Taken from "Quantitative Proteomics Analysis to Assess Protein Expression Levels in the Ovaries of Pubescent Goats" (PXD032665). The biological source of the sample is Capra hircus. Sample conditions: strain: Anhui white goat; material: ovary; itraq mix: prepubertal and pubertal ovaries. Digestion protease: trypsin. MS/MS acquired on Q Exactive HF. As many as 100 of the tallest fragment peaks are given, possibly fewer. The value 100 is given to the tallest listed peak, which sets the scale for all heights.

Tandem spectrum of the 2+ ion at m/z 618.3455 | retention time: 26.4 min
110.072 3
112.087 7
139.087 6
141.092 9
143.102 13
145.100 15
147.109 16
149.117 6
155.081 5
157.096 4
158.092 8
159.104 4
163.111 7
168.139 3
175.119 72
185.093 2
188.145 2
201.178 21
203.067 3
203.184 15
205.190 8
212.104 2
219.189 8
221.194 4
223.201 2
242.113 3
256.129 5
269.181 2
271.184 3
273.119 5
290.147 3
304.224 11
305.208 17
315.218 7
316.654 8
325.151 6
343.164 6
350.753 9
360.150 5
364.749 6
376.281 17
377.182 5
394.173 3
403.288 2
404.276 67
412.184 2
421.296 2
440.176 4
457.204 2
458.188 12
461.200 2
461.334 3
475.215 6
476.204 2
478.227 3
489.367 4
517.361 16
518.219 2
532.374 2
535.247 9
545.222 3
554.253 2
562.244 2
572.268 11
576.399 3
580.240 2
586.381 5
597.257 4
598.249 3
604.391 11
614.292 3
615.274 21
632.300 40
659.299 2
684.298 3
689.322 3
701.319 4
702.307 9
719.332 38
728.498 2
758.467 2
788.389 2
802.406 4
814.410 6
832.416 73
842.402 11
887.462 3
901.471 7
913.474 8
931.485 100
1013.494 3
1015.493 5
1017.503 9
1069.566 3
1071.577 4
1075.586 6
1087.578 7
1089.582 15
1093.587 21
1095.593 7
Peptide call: [iTRAQ8plex]-VISPGTSDR, secure, 99%
Mods: an iTRAQ 8-plex tag on the N-terminus
Molecular formula: C45[13C]7H90N15[15N]O18
Theoretical neutral mass: 1234.6824 Da
Error: -4.8 ppm
Matched intensity: 50%
Bonds covered: 8 of 8
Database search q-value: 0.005
Protein: Collagen alpha-2(VI) chain (COL6A2, A0A8C2NYL9)
Stretches of unproven order: none
Fragment assignments: 112.09 [R-NH3 immonium] | 155.08 [int PG] | 157.10 [int SP-CO] | 158.09 [y1-NH3] | 175.12 [y1] | 185.09 [int SP] | 203.07 [int SD] | 242.11 [int SPG] | 256.13 [int PGT] | 273.12 [y2-NH3] | 290.15 [y2] | 316.65 [y6++] | 343.16 [int SPGT] | 360.15 [y3-NH3] | 376.28 [a1] | 377.18 [y3] | 404.28 [b1] | 458.19 [int PGTSD] | 461.20 [y4-NH3] | 478.23 [y4] | 489.37 [a2] | 517.36 [b2] | 518.22 [y5-NH3] | 535.25 [y5] | 576.40 [a3] | 586.38 [b3-H2O] | 604.39 [b3] | 614.29 [y6-H2O] | 615.27 [y6-NH3] | 632.30 [y6] | 701.32 [y7-H2O] | 702.31 [y7-NH3] | 719.33 [y7] | 758.47 [b5] | 814.41 [y8-H2O] | 832.42 [y8]